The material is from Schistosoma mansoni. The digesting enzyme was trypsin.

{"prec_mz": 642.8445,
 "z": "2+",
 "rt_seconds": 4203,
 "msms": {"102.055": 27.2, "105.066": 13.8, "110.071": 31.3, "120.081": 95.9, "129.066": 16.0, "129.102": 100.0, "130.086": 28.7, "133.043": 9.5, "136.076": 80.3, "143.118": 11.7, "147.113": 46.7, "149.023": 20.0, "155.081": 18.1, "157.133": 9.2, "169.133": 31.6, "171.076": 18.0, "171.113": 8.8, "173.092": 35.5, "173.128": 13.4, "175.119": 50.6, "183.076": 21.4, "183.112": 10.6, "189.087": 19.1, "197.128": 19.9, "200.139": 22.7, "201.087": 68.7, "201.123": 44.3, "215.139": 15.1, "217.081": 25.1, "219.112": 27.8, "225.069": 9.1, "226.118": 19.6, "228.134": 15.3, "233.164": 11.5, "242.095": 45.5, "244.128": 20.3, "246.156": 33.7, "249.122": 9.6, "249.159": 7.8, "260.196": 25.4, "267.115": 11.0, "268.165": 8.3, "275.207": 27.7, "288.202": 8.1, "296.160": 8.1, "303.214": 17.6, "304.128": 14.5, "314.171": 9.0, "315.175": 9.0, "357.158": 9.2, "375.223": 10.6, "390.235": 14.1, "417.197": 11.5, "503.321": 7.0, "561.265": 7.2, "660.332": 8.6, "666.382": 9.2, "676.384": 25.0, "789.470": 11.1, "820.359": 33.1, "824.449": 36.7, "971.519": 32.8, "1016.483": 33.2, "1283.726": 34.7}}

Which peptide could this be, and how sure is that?
EAIFGTYIDKK - confident, 99%

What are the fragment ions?
- y1, 147.113
- y2, 275.207
- y3, 390.235
- y4, 503.321
- y5, 666.382
- y7, 824.449
- y8, 971.519
- b2, 201.087
- b3, 314.171
- y1-H2O, 129.102
- y1-NH3, 130.086
- b2-H2O, 183.076
- b3-H2O, 296.160
- a1, 102.055
- a2, 173.092
- immonium F, 120.081
- immonium Y, 136.076

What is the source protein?
Small ribosomal subunit protein uS17 (G4VDH7), residues 35 to 45.